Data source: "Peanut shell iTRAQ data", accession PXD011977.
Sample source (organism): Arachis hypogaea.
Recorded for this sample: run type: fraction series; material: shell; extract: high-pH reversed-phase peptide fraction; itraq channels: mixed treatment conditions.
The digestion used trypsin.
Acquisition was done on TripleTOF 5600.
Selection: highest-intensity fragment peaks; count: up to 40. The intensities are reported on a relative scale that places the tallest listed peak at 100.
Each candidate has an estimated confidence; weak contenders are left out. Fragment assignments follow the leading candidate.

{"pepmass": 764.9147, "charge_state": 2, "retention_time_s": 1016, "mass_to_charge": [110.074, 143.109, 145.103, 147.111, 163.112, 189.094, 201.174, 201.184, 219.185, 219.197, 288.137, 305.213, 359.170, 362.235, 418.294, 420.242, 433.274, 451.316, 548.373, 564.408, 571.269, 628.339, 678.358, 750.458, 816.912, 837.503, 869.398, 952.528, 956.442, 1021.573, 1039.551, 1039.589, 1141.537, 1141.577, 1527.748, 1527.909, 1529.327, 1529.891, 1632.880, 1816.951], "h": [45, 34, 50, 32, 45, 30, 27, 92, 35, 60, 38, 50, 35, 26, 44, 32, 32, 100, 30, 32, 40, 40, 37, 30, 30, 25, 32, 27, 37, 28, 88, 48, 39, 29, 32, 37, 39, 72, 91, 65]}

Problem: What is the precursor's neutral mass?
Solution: 1527.815 Da [(m/z − 1.00728) × 2].

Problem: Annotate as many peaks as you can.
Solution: 288.137 = b3-H2O+, 305.213 = whole tag, 359.170 = b4-H2O+, 451.316 = y1+, 564.408 = y2+, 750.458 = y4+, 837.503 = y5+, 952.528 = y6+, 1039.551 = y7+

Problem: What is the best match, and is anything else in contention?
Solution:
#1 FASAISDSGEIK(itraq8) - 0.99

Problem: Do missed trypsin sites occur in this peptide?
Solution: It has none.

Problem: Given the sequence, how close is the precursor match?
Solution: m/z calculated: 764.9116. Resulting error: +4.0 ppm.

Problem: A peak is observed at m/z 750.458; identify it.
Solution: mz=750.458; ion=y4+; description=the last 4 residues (GEIK), charge 1+

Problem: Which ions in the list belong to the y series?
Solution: y1, y2, y4, y5, y6 and y7.